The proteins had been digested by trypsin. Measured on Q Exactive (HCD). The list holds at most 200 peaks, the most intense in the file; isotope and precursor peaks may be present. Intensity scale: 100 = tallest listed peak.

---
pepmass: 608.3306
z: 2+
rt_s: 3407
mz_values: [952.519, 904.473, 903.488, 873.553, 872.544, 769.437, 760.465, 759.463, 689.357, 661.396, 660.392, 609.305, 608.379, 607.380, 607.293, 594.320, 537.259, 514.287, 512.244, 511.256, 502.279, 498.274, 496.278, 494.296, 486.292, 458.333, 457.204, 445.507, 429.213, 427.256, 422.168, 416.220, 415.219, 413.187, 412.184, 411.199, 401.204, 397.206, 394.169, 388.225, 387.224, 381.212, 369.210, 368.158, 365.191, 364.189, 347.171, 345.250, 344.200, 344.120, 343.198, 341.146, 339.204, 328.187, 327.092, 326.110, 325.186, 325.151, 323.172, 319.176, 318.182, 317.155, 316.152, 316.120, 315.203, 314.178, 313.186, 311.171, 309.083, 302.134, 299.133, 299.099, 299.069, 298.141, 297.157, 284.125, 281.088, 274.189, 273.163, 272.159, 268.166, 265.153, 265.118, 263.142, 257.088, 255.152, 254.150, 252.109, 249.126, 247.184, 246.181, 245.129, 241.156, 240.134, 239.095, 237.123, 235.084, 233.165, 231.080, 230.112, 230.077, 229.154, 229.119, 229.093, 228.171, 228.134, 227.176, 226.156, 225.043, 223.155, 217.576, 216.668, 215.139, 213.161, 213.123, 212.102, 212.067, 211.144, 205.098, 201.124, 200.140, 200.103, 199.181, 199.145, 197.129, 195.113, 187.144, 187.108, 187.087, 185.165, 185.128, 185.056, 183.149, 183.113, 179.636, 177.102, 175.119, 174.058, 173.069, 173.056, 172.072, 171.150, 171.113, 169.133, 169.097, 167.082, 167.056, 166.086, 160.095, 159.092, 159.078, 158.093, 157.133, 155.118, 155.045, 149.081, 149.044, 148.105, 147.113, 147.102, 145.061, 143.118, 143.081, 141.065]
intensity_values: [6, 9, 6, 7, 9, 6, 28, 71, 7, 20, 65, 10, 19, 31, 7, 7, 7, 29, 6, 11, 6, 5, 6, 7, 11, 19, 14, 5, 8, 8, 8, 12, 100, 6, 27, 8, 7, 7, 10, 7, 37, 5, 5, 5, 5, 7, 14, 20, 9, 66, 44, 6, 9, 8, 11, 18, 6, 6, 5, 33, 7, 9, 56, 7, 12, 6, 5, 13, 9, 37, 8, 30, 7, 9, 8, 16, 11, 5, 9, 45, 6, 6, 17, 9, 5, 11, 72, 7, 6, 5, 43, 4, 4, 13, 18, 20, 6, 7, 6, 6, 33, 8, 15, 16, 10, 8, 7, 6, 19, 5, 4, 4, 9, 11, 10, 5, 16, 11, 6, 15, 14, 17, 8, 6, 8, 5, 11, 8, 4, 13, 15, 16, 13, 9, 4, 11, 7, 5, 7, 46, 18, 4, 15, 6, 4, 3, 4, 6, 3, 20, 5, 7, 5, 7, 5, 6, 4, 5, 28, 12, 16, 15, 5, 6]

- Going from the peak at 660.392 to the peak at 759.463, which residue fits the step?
  For a gap of 99.071, the match is valine (V), with residue mass 99.068.

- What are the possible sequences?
    DGGNIVSDLVVK, probability 0.99

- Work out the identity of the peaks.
  145.061: a2+, 147.113: y1+, 155.045: b2-H2O+, 173.056: b2+, 174.058: b2+ isotope, 212.067: b3-H2O+, 228.171: y2-H2O+, 229.093: internal-GGN, 229.154: y2-NH3+, 230.077: b3+, 231.080: b3+ isotope, 246.181: y2+, 247.184: y2+ isotope, 284.125: internal-VSD-H2O, 298.141: internal-SDL-H2O, 302.134: internal-VSD, 316.152: internal-SDL, 317.155: internal-SDL isotope, 326.110: b4-H2O+, 327.092: b4-NH3+, 328.187: internal-DLV, 344.120: b4+, 345.250: y3+, 415.219: internal-IVSD, 416.220: internal-IVSD isotope, 427.256: internal-DLVV, 457.204: b5+, 458.333: y4+, 660.392: y6+, 661.396: y6+ isotope, 759.463: y7+, 760.465: y7+ isotope, 872.544: y8+, 873.553: y8+ isotope